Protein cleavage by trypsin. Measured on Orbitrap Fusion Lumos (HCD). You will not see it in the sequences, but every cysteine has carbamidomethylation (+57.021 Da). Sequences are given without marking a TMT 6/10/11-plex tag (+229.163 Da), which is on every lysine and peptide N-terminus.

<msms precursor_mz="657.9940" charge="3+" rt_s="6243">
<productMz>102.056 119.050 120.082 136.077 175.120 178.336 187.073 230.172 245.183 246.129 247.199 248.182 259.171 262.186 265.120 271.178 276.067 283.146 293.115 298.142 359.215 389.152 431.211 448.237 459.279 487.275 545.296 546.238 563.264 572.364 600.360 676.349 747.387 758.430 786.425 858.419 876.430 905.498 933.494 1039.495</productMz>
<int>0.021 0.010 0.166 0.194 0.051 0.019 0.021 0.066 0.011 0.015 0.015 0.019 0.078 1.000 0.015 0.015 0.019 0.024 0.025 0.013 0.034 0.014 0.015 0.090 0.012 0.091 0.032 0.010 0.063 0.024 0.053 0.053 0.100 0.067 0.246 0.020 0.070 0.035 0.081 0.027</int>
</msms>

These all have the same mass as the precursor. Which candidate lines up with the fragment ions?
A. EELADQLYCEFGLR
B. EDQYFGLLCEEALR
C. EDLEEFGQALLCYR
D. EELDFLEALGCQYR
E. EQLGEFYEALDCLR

E. The number of matched b and y ions is 2 for A, 2 for B, 2 for C, 2 for D and 12 for E.

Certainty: 99%
Fragment assignments: imm E (102.056); imm F (120.082); imm Y (136.077); y1 (175.120); internal GE (187.073); intact tag (230.172); internal YE-28 (265.120); y2-17 (271.178); internal DC (276.067); internal YE (293.115); b1 (359.215); internal LDC (389.152); y3-17 (431.211); y3 (448.237); a2 (459.279); b2 (487.275); y4-17 (546.238); y4 (563.264); a3 (572.364); b3 (600.360); y5 (676.349); y6 (747.387); a5 (758.430); b5 (786.425); y7-18 (858.419); y7 (876.430); a6 (905.498); b6 (933.494); y8 (1039.495)